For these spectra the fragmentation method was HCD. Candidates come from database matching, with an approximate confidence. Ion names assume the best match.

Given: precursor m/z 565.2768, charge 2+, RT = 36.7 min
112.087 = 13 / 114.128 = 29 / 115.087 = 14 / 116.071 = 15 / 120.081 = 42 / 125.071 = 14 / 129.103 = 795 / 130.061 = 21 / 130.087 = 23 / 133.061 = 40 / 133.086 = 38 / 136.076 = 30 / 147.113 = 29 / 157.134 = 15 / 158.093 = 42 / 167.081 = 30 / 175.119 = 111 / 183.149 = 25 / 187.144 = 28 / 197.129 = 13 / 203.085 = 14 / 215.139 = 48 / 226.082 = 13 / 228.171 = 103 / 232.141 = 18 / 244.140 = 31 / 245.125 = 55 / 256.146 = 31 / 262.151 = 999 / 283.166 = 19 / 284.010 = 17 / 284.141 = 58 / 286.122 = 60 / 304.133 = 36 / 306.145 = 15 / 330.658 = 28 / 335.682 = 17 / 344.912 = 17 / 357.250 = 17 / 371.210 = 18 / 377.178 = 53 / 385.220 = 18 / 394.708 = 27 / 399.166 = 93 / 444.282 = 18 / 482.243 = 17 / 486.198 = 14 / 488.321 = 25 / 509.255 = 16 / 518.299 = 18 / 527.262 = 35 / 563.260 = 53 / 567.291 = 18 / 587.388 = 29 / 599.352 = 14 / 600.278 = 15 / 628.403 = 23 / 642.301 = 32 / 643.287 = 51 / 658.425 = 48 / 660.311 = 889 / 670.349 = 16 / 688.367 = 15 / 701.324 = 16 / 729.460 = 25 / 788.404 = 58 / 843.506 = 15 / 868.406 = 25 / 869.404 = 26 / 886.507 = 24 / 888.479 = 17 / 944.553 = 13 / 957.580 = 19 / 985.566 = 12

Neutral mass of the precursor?
Neutral mass: 1128.539 Da; formula: (m/z − 1.00728) × 2.

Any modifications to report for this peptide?
Yep: cyclisation to pyroglutamate on the N-terminus.

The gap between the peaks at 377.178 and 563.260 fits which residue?
For a gap of 186.082, the match is tryptophan (W), with residue mass 186.079.

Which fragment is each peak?
- 175.119: y1
- 262.151: y2
- 377.178: y3
- 563.260: y4
- 660.311: y5
- 330.658: y5++
- 788.404: y6
- 394.708: y6++
- 567.291: b5
- 868.406: b7
- 158.093: y1-NH3
- 244.140: y2-H2O
- 245.125: y2-NH3
- 642.301: y5-H2O
- 643.287: y5-NH3
- 228.171: int VK
- 256.146: int PW-CO
- 284.141: int PW
- 399.166: int PWD
- 486.198: int PWDS
- 527.262: int KPWD
- 112.087: imm R-NH3
- 869.404: b7 isotope

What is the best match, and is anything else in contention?
(-17.03)-QMVKPWDSR
Conf.: 0.99

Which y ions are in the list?
y1, y2, y3, y4, y5 and y6.

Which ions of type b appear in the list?
b5 and b7.